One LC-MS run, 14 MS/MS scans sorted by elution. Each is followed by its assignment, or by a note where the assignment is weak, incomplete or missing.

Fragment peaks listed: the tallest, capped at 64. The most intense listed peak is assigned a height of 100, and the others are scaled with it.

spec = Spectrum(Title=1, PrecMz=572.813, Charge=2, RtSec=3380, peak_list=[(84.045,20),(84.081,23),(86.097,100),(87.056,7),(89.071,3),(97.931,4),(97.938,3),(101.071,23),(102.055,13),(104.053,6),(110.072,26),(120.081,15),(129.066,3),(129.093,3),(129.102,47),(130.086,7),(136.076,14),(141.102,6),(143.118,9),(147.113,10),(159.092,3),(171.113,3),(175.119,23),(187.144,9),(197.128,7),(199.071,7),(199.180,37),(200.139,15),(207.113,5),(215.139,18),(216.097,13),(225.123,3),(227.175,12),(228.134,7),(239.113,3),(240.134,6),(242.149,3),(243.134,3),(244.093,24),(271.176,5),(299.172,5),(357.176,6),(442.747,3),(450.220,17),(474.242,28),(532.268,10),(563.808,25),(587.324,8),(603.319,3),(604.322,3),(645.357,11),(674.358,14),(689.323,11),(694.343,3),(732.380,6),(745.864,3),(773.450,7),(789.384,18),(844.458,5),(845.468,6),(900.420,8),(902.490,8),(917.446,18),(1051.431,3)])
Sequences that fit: {"LLQDSLGGNAR via the M+1 peak": "99%"}
Theoretical neutral mass: 1142.6044 Da; Matched intensity: 45%; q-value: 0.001
Peak assignments:
  86.097 imm(L/I)
  199.180 a2
  474.242 y5
  175.119 y1
  101.071 imm(Q)
  84.045 imm(Q-NH3)
  789.384 y8
  917.446 y9
  450.220 y9-H2O++
  674.358 y7
  227.175 b2
  587.324 y6
  900.420 y9-NH3
  228.134 int(LGG)
  87.056 imm(N)
  357.176 int(LQD)

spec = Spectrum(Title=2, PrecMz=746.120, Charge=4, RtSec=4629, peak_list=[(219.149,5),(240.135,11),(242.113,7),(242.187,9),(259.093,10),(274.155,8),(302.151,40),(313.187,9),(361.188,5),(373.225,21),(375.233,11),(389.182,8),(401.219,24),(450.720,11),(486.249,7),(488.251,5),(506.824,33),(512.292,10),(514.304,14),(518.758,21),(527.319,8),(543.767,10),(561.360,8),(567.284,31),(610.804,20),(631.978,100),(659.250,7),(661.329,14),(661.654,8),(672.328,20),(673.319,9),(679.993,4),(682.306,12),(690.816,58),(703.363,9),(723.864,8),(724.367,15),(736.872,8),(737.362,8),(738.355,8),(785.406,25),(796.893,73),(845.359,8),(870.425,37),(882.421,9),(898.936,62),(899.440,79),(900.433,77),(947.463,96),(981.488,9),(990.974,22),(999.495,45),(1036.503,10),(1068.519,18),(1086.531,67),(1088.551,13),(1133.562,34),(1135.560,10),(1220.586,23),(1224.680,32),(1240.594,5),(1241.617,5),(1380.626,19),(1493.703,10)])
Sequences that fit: {"LKGVEEEDVSPGFVLC[Carbamidomethyl]SPHNLC[Carbamidomethyl]HTVR via the M+2 peak": "99%"}
Theoretical neutral mass: 2978.4379 Da; Matched intensity: 81%; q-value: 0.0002
Peak assignments:
  631.978 y16+++
  947.463 y16++
  899.440 y7
  900.433 b8
  796.893 y13++
  1086.531 b10
  898.936 y15++
  690.816 y11++
  999.495 b9
  302.151 int(PGF)
  870.425 y14++
  1133.562 y9
  567.284 y9++
  785.406 b7
  401.219 int(PGFV)
  1220.586 y10
  990.974 y17++
  518.758 y8++
  672.328 y5
  610.804 y10++
  1380.626 y11
  1068.519 b10-H2O
  514.304 int(PGFVL)
  682.306 y11-NH3++
  375.233 y3
  450.720 b8++
  512.292 y4
  543.767 b10++
  1493.703 y12
  1036.503 y8
  259.093 int(EE)
  882.421 b8-H2O
  981.488 b9-H2O
  242.187 b2
  527.319 b5
  738.355 y12-H2O++
  389.182 int(SPGF)
  242.113 int(SPG)
  1240.594 b12

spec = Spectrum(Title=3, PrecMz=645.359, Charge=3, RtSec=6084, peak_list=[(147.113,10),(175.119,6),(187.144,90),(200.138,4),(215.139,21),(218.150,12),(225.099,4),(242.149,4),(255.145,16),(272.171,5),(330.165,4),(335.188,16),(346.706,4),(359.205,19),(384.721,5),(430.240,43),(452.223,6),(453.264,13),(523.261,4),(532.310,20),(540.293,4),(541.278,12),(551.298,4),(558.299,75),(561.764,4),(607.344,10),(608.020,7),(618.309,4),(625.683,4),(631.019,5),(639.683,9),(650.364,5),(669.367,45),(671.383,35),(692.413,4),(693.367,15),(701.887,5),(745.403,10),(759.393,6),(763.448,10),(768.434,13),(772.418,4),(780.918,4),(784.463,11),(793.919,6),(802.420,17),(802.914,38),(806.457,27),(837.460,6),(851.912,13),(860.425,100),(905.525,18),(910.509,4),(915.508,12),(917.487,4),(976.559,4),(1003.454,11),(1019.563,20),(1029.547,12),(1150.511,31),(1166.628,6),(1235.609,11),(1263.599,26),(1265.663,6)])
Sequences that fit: {"[Carbamyl]-APIRPDLVNFVHSNIAK": "75%"}
Peak assignments:
  669.367 y6
  806.457 b7
  532.310 y5
  1019.563 b9
  905.525 b8
  802.420 b14++
  335.188 y6++
  693.367 b6
  768.434 y7
  453.264 b8++
  218.150 y2
  1029.547 y9
  915.508 y8
  607.344 y16+++
  147.113 y1
  745.403 b13++
  639.683 precursor-NH3+++
  1166.628 b10
  452.223 int(HSNI)
  384.721 y7++
  701.887 b12++
  200.138 y2-H2O
  910.509 y16++
  692.413 int(PIRPDL)

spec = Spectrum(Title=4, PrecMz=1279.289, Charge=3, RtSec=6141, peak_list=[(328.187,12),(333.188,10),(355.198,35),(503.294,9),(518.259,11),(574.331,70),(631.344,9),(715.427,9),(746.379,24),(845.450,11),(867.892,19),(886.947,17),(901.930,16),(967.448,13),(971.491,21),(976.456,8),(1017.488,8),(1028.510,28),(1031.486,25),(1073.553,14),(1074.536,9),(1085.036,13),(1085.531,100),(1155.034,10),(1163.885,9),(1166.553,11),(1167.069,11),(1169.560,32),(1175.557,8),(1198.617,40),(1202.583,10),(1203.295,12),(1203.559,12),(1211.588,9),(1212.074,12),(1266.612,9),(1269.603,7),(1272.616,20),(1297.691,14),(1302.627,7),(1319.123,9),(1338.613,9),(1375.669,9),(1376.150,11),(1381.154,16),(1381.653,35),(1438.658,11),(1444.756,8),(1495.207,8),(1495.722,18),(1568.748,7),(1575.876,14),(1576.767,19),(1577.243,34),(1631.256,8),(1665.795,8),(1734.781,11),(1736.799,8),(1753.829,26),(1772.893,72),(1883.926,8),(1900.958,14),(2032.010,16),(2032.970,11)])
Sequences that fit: {"EVVPEKYIDNDTVYHMQPSGSFVIGGPQGDAGLTGR via the M+2 peak": "99%"}
Theoretical neutral mass: 3832.8367 Da; Matched intensity: 74%; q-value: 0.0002
Peak assignments:
  1085.531 y12
  1772.893 y19
  574.331 y6
  1198.617 y13
  1381.653 y27++ isotope
  355.198 int(PEK)
  1169.560 y33+++
  1028.510 y11
  1753.829 y33++
  1031.486 b17++
  746.379 y8
  971.491 y10
  1272.616 precursor-H2O+++
  1576.767 y30++
  886.947 y19++
  2032.010 y21
  901.930 b15++
  1381.154 y27++
  1073.553 b9
  1900.958 y20
  1297.691 y14
  967.448 b16++
  1085.036 y22++
  328.187 b3
  1166.553 y23++
  518.259 int(PEKY)
  845.450 b7
  1438.658 y28++
  1202.583 y34+++
  333.188 y3
  631.344 int(PEKYI)
  1266.612 y25++
  503.294 y5
  1444.756 y15
  1495.207 y29++
  1665.795 b14
  1883.926 y20-NH3
  1302.627 b11

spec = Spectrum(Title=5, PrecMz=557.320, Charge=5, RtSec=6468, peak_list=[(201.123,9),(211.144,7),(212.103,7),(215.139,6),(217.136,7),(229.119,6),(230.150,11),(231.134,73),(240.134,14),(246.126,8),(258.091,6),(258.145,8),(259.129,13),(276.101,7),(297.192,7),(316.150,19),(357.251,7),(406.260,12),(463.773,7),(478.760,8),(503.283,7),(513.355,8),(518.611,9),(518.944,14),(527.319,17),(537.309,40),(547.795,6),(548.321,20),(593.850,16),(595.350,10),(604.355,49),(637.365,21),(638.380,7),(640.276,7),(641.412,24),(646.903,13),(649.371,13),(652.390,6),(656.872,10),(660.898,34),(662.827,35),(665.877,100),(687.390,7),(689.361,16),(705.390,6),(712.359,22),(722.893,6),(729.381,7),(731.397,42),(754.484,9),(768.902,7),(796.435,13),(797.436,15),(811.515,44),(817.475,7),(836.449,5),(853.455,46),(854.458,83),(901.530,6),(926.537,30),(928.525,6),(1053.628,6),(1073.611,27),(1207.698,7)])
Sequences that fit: {"TKKPLSVELGPGIMGSIFDGIQRPLK via the M+1 peak": "99%"}
Theoretical neutral mass: 2780.5623 Da; Matched intensity: 57%; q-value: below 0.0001
Peak assignments:
  665.877 y12++
  604.355 b12++
  811.515 y7
  731.397 y13++
  537.309 y9++
  660.898 b13++
  926.537 y8
  1073.611 y9
  641.412 y5
  637.365 y11++
  316.150 int(SVE)
  527.319 b10++
  593.850 y10++
  240.134 int(GSI-H2O)
  406.260 y7++
  230.150 b2
  595.350 b12-H2O++
  656.872 y12-H2O++
  201.123 int(LS)
  754.484 b7
  513.355 y4
  258.145 int(GSI)
  357.251 y3
  463.773 y8++
  276.101 int(MGS)
  638.380 b6-NH3
  212.103 int(GPG)
  1207.698 b12
  211.144 int(PL)
  722.893 y13-NH3++
  1053.628 b10
  229.119 int(VE)
  258.091 int(MGS-H2O)
  652.390 b13-NH3++
  928.525 b18++

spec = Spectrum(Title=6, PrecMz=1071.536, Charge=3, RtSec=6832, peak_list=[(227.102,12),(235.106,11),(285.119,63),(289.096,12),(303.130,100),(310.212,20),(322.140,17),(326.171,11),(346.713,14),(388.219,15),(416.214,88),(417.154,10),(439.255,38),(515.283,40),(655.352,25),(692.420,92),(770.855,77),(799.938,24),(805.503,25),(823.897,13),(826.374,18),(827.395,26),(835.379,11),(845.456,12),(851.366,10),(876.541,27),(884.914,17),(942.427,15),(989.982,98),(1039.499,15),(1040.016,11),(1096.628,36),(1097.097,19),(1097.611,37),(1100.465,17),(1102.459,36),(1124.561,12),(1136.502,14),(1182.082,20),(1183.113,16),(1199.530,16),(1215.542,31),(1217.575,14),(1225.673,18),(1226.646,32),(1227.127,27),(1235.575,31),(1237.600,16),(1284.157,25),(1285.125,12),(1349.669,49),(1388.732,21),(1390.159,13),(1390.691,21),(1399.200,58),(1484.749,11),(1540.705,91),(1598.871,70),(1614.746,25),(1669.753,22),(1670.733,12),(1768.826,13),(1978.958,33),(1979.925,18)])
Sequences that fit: {"[Carbamyl]-TTGIVMDSGDGVSHTVPIYEGYALPHAILR": "40%"}
Peak assignments:
  303.130 b3
  416.214 b4
  285.119 b3-H2O
  1399.200 y26++
  1349.669 y25++
  515.283 b5
  1226.646 y23++
  1284.157 y24++
  1390.691 y26-NH3++
  310.212 int(VPI)
  1097.097 y20++
  1183.113 y22++
  388.219 a4

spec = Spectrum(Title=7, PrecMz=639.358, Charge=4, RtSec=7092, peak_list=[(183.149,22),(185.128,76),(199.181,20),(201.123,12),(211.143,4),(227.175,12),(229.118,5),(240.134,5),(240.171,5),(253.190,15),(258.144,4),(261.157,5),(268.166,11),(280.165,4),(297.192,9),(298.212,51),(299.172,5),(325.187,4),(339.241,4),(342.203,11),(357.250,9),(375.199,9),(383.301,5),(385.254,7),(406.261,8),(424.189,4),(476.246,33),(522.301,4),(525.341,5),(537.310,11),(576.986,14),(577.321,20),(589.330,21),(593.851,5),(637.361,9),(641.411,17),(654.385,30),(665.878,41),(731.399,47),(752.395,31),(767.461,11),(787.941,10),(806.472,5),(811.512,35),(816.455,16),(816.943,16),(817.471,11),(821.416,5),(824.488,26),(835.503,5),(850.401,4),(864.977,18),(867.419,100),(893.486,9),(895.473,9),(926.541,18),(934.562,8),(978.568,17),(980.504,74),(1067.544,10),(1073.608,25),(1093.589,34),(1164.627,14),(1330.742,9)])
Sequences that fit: {"KPLSVELGPGIMGSIFDGIQRPLK via the M+2 peak": "90%"}
Theoretical neutral mass: 2551.4196 Da; Matched intensity: 42%; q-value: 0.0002
Peak assignments:
  731.399 y13++
  665.878 y12++
  811.512 y7
  654.385 b6
  824.488 b8
  1073.608 y9
  577.321 y16+++ isotope
  926.541 y8
  864.977 y16++
  641.411 y5
  978.568 b10
  816.455 y15++
  576.986 y16+++
  767.461 b7
  342.203 int(VEL)
  268.166 int(LGP)
  537.310 y9++
  787.941 y14++
  893.486 y17++
  637.361 y11++
  357.250 y3
  1330.742 y12
  406.261 y7++
  806.472 b8-H2O
  240.134 int(GSI-H2O)
  299.172 int(GIQ)
  525.341 b5
  593.851 y10++
  339.241 b3
  325.187 int(LGPG)
  258.144 int(GSI)

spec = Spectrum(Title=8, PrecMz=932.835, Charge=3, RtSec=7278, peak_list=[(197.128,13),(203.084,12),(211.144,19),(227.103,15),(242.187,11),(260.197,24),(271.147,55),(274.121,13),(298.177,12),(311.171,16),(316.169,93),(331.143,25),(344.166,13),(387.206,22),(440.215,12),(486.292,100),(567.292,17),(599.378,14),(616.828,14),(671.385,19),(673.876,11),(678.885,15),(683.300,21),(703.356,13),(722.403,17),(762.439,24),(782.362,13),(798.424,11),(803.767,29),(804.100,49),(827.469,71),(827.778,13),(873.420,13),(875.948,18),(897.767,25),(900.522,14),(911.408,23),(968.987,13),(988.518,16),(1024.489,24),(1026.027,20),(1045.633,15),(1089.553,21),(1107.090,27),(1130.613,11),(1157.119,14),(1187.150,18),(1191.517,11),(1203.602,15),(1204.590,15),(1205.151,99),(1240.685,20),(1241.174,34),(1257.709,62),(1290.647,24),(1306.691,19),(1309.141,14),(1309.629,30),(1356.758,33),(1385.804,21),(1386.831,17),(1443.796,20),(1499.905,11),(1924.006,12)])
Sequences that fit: {"ALMAPVNEQDVEIKPDGLIYLPEIK via the M+1 peak": "90%"}
Theoretical neutral mass: 2794.4827 Da; Matched intensity: 37%; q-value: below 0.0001
Peak assignments:
  486.292 y4
  1205.151 y21++
  316.169 b3
  1257.709 y11
  1107.090 y19++
  260.197 y2
  762.439 y6
  387.206 b4
  1385.804 y12
  683.300 int(PVNEQD)
  311.171 int(PVN)
  1045.633 y9
  599.378 y5
  440.215 int(PVNE)
  242.187 y2-H2O

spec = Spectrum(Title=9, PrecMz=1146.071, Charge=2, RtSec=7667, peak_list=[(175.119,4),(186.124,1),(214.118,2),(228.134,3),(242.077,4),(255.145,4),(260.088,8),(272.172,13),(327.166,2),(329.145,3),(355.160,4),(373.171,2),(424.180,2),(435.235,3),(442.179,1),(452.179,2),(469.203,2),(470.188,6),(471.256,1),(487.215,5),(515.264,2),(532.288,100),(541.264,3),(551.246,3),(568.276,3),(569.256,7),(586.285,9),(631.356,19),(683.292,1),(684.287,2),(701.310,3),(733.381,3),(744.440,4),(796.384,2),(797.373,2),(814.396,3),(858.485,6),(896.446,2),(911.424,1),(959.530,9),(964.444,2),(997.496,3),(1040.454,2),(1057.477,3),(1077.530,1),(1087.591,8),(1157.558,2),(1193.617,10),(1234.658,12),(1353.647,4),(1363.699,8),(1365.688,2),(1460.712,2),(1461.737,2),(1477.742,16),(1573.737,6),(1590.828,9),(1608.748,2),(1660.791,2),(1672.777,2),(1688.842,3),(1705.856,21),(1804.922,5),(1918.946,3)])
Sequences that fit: {"DGSLNVDLNEFQTNLVPYPR": "99%"}
Theoretical neutral mass: 2290.1230 Da; Matched intensity: 84%; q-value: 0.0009
Peak assignments:
  532.288 y4
  1705.856 y14
  631.356 y5
  1477.742 y12
  272.172 y2
  1234.658 y10
  586.285 b6
  959.530 y8
  1590.828 y13
  260.088 b3
  1087.591 y9
  1363.699 y11
  569.256 b6-NH3
  858.485 y7
  470.188 b5-NH3
  487.215 b5
  1804.922 y15
  255.145 y2-NH3
  175.119 y1
  355.160 b4-H2O
  242.077 b3-H2O
  744.440 y6
  228.134 int(LN)
  701.310 b7
  814.396 b8
  1057.477 b10
  1688.842 y14-NH3
  568.276 b6-H2O
  329.145 int(NVD)
  435.235 y3
  1040.454 b10-NH3
  214.118 int(NV)
  797.373 b8-NH3
  373.171 b4
  796.384 b8-H2O
  1660.791 b15
  469.203 b5-H2O
  515.264 y4-NH3
  1460.712 y12-NH3
  684.287 b7-NH3
  186.124 int(NV-CO)

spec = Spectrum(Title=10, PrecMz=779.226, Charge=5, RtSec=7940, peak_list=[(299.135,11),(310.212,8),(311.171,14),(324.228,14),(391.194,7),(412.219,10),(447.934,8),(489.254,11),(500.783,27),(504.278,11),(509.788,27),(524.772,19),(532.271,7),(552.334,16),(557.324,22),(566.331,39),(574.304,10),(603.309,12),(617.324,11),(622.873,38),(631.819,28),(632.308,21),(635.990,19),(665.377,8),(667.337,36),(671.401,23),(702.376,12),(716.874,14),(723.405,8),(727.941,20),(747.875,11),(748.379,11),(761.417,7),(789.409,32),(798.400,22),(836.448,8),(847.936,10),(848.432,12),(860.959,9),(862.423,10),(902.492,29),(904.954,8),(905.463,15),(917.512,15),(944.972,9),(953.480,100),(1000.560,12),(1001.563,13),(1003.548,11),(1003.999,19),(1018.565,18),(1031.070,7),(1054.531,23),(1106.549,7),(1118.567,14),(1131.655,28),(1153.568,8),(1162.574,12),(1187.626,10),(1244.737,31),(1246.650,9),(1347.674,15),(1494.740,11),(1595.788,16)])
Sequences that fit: {"IPVIGGHSGVTILPLLSQTTPNVTFTQDELEKLTDR via the M+2 peak": "90%", "IPVIGGHSGVTILPLLSQ[Deamidated]TTPNVTFTQDELEKLTDR via the M+1 peak": "5%"}
Either deamidation, or the instrument picked a heavier isotope.
Theoretical neutral mass: 3889.0837 Da; Matched intensity: 66%; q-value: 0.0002
Peak assignments, taking the likeliest candidate:
  953.480 y16++
  566.331 b12++
  622.873 b13++
  1244.737 b13
  1131.655 b12
  509.788 b11++
  500.783 b11-H2O++
  1054.531 y18++
  671.401 b14++
  557.324 b12-H2O++
  798.400 y13++
  727.941 b15++
  635.990 y16+++
  1003.999 y17++
  1018.565 b11
  1595.788 y13
  917.512 b10
  1347.674 y11
  905.463 y15++ isotope
  1118.567 y9
  324.228 int(ILP)
  311.171 int(PNV)
  1001.563 b11-H2O isotope
  848.432 y14++ isotope
  1000.560 b11-H2O
  748.379 y12++ isotope
  747.875 y12++
  504.278 y4
  1494.740 y12
  1003.548 y8
  847.936 y14++
  412.219 int(TPNV)
  944.972 y16-NH3++
  1153.568 y20-NH3++
  310.212 b3
  904.954 y15++
  391.194 y3

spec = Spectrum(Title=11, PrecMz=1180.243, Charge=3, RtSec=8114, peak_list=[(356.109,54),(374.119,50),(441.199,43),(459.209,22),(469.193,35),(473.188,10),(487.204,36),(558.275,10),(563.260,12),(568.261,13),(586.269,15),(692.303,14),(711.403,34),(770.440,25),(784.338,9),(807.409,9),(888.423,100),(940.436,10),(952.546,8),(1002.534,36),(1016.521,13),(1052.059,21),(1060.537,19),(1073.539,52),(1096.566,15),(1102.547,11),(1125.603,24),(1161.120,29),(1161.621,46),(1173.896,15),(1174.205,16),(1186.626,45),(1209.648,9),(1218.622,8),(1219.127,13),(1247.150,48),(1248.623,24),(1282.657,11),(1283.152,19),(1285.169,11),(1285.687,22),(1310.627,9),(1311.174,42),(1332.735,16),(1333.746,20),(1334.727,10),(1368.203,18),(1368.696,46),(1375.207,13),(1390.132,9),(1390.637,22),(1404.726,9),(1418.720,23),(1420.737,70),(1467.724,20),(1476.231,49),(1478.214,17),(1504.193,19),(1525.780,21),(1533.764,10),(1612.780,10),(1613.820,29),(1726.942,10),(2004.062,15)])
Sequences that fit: {"EEDIVDTNGAGDAFVGGYLSQLVLGKPVEEC[Carbamidomethyl]VR via the M+2 peak": "98%"}
Theoretical neutral mass: 3535.7141 Da; Matched intensity: 67%; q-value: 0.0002
Peak assignments:
  888.423 y7
  356.109 b3-H2O
  1073.539 y9
  374.119 b3
  1476.231 y28++
  1247.150 y23++
  1368.696 y26++ isotope
  1161.621 y21++ isotope
  1186.626 y10
  1311.174 y25++
  1002.534 y18++
  487.204 b4
  469.193 b4-H2O
  1161.120 y21++
  1125.603 y20++
  1418.720 y27++
  459.209 a4
  1285.687 y11
  1052.059 y19++
  1525.780 y29++
  1467.724 y28-NH3++
  1283.152 y24++ isotope
  1368.203 y26++
  1173.896 precursor-NH3+++
  2004.062 y18
  586.269 b5
  692.303 y5
  568.261 b5-H2O
  1219.127 y22++ isotope
  1016.521 y8
  563.260 y4
  1282.657 y24++
  558.275 a5
  1726.942 y15
  784.338 b7-H2O
  1218.622 y22++

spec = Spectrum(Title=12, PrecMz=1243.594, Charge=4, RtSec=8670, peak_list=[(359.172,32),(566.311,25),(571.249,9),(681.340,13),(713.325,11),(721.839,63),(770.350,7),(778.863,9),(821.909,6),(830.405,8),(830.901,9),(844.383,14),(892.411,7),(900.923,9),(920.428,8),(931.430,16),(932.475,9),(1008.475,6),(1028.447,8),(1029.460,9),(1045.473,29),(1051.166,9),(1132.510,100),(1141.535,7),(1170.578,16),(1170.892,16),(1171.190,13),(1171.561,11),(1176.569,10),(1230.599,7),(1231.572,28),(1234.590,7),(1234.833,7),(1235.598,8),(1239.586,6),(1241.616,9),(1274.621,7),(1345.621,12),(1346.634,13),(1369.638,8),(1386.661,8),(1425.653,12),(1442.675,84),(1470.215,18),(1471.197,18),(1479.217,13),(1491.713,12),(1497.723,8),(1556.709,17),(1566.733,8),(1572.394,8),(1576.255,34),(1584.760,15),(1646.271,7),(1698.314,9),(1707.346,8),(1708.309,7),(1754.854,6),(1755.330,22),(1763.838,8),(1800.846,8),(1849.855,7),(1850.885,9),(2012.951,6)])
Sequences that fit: {"QKYDTDFFILDKYPLC[Carbamidomethyl]IRPFYTMPDPFNPNVSNSYDMFIR via the M+3 peak": "90%"}
Theoretical neutral mass: 4967.3438 Da; Matched intensity: 72%; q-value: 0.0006
Peak assignments:
  1132.510 y9
  1442.675 y12
  721.839 y12++
  1576.255 b25-NH3++
  359.172 int(PFN)
  1045.473 b8
  1231.572 y10
  566.311 y4
  1755.330 b28-NH3++
  1470.215 b23-NH3++
  1556.709 y13
  931.430 y7
  1584.760 b25++
  681.340 y5
  1346.634 b33+++
  1425.653 y12-NH3
  1345.621 y11
  713.325 y12-NH3++
  900.923 y15++
  571.249 int(PDPFN)
  830.901 b13-NH3++
  1698.314 b27-NH3++
  778.863 y13++
  1800.846 y15
  1763.838 b28++
  1369.638 b11-NH3
  1497.723 b12-NH3
  1386.661 b11
  830.405 b13-H2O++
  1028.447 b8-NH3
  1141.535 b9-NH3
  1646.271 y27++
  892.411 y15-NH3++
  770.350 y13-NH3++
  2012.951 y17
  1754.854 b28-H2O++

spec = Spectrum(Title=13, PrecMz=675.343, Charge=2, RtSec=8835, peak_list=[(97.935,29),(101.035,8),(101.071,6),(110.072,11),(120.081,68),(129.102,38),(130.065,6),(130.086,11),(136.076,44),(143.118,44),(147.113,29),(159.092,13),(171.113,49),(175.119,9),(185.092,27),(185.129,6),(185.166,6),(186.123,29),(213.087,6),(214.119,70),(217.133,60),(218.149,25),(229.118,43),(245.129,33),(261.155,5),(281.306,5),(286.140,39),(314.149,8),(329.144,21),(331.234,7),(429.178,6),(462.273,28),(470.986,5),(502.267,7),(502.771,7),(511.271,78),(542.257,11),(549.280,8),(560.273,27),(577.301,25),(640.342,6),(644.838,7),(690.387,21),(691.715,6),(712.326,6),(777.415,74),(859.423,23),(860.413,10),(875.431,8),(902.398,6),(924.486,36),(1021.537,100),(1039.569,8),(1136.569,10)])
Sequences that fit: {"[Carbamyl]-GIDPFSLDMLAK": "80%"}
Peak assignments:
  1021.537 y9
  511.271 y9++
  777.415 y7
  214.119 b2
  120.081 imm(F)
  217.133 int(PF-CO)
  229.118 int(ID)
  129.102 y1-H2O
  924.486 y8
  245.129 int(PF)
  186.123 a2
  147.113 y1
  462.273 y4
  560.273 y5-NH3
  185.092 int(DP-CO)
  218.149 y2
  577.301 y5
  690.387 y6
  329.144 b3
  130.086 y1-NH3
  1136.569 y10
  101.035 b1
  502.771 y9-H2O++ isotope
  331.234 y3
  502.267 y9-H2O++
  185.129 int(LA)
  213.087 int(DP)

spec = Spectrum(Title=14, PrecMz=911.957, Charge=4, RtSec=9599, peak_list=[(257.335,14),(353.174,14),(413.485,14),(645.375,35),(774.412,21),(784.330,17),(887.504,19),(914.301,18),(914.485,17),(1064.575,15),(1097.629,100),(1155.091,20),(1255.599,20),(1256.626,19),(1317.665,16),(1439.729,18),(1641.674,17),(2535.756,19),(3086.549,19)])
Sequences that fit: {"GNQGTVSTEDC[Carbamidomethyl]TPPLQVFGSDELLPLLEPLYPR via the M+2 peak": "55%"}
Peak assignments:
  1097.629 y9
  645.375 y5
  774.412 y6
  887.504 y7
  3086.549 y27

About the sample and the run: The biological material was derived from Nematostella vectensis. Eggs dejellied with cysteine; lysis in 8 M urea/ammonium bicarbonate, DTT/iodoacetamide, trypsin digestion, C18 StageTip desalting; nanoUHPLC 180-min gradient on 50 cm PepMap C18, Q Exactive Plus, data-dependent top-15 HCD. Enzyme used for proteolysis: trypsin. The spectra were recorded with HCD fragmentation.